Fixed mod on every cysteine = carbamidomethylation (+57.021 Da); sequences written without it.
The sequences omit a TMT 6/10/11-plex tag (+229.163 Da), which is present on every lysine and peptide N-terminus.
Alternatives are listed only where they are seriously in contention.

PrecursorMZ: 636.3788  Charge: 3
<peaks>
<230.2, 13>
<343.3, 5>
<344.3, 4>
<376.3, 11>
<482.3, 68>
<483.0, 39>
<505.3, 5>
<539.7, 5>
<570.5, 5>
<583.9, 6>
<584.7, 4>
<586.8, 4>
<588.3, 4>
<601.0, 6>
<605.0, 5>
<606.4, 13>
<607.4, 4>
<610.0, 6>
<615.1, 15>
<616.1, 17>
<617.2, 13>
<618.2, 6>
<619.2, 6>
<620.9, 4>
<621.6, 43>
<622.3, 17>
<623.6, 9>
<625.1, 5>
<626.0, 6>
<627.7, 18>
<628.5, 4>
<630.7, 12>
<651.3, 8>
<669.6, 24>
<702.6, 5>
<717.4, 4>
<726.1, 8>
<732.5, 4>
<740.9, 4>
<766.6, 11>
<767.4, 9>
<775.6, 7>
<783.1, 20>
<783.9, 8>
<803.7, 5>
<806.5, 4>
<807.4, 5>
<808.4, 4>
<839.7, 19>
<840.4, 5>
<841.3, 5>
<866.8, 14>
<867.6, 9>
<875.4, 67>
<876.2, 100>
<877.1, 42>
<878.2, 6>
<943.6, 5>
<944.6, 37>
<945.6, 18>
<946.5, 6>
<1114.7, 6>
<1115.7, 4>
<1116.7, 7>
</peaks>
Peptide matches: {"LNLCVDKTEK": "firm"}
Mods: only the fixed ones
Mass error: -1.1 ppm
Bond coverage: 7 of 9
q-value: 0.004
From protein: Protein ITPRID2 (ITPRID2, P28290)
Protein's organism: Homo sapiens
What each peak is:
343.3 → b1
376.3 → y1
482.3 → y4(2+)
505.3 → y2
570.5 → b3
588.3 → y3-H2O
606.4 → y3
607.4 → y3 isotope
630.7 → parent-H2O(3+)
651.3 → b7(2+)
669.6 → y7(2+)
726.1 → y8(2+)
766.6 → b9(2+)
783.1 → y9(2+)
944.6 → b6
945.6 → b6 isotope

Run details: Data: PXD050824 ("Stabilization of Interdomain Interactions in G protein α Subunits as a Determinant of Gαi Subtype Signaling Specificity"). The sample analysed here came from Homo sapiens. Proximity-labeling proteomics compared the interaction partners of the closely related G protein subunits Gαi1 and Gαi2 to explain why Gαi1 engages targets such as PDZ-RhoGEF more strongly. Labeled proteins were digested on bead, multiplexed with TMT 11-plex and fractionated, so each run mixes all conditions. Proteins were proteolysed with trypsin. The spectra come from Orbitrap Fusion, and fragmentation was by CID. MS2 resolution: low (0.5 m/z tolerance).